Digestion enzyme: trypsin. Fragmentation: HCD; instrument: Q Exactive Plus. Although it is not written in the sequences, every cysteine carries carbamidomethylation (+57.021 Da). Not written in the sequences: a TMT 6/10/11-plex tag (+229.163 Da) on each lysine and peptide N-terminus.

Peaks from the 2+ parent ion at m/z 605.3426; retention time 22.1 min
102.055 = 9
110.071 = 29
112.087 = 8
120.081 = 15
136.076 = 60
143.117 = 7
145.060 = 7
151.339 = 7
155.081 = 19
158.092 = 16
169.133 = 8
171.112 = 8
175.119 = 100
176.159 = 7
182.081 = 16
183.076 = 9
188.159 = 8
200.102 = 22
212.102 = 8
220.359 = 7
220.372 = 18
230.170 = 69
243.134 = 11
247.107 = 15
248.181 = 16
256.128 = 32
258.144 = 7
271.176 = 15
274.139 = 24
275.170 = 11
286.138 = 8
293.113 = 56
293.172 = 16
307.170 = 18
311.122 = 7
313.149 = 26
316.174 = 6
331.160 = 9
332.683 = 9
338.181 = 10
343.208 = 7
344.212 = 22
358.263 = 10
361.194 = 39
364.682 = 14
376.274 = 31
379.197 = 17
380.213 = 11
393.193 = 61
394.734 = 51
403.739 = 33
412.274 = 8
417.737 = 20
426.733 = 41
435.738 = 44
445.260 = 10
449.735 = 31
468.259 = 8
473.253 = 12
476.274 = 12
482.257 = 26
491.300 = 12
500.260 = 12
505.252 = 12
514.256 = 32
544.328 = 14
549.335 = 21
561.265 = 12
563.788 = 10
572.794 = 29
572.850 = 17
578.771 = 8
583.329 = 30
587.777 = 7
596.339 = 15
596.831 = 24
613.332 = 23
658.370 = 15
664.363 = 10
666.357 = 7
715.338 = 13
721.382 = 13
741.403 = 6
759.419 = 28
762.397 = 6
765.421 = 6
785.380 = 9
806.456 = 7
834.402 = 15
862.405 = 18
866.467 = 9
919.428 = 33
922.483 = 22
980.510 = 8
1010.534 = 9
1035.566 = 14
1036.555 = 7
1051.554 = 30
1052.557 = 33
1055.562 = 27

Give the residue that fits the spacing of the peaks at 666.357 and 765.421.
Observed difference: 99.064. Matching residue: valine (V). Residue mass: 99.068.

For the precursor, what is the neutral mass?
Applying (m/z − 1.00728) × 2 yields 1208.671 Da.

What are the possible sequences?
NTVNTYLR
How sure: 0.99
Other possibilities: n/a

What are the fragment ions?
imm R-NH3 at 112.087, imm Y at 136.076, y1-NH3 at 158.092, y1 at 175.119, intact tag at 230.170, y2-NH3 at 271.176, b1 at 344.212, b2 at 445.260, b3 at 544.328, prec-H2O^2+ at 596.339, prec-NH3^2+ at 596.831, b4 at 658.370, y5 at 666.357, b5-H2O at 741.403, b5 at 759.419, y6 at 765.421, y7 at 866.467, b6 at 922.483, b7 at 1035.566

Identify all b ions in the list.
b1, b2, b3, b4, b5, b6 and b7.